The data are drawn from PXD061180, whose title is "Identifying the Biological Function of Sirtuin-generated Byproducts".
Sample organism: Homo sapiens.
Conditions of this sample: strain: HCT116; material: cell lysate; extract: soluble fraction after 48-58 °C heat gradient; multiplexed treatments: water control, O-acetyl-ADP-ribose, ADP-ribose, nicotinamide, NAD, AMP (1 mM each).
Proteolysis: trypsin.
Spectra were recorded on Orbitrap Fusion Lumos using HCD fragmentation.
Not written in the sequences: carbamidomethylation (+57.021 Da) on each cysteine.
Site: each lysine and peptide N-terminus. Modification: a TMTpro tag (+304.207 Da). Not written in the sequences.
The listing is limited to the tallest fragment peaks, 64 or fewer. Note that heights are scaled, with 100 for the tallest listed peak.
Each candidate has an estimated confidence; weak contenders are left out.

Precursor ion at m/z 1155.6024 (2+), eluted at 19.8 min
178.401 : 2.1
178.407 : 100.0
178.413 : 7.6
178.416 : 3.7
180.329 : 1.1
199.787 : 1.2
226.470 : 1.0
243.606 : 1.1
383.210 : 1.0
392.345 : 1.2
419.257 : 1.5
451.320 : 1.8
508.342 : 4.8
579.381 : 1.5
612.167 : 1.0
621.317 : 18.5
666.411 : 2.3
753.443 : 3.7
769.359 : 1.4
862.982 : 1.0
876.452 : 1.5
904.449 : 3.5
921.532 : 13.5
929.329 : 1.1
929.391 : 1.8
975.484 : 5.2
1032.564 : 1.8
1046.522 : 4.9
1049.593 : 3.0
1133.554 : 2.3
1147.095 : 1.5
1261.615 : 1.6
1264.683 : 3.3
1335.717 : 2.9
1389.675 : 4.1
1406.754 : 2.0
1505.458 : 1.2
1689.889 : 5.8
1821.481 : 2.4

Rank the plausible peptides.
1. NSDPWAASQQPASSAGK 0.99

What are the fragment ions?
451.320  y1 +K
508.342  y2 +G
579.381  y3 +A
666.411  y4 +S
753.443  y5 +S
921.532  y7 +PA
1049.593  y8 +Q
1264.683  y10 +SQ
1335.717  y11 +A
1406.754  y12 +A
1689.889  y14 +PW
419.257  b1 +N
621.317  b3 +SD
904.449  b5 +PW
975.484  b6 +A
1046.522  b7 +A
1133.554  b8 +S
1261.615  b9 +Q
1389.675  b10 +Q
1032.564  y8-NH3
876.452  a5
1147.095  prec-NH3(2+)

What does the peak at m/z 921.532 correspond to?
That peak, m/z 921.532, is y7: the last 7 residues (PASSAGK), charge 1+.

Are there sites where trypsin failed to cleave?
No, none.

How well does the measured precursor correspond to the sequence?
Theory gives m/z 1155.6021; the error is then +0.2 ppm.

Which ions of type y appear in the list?
y1, y2, y3, y4, y5, y7, y8, y10, y11, y12 and y14.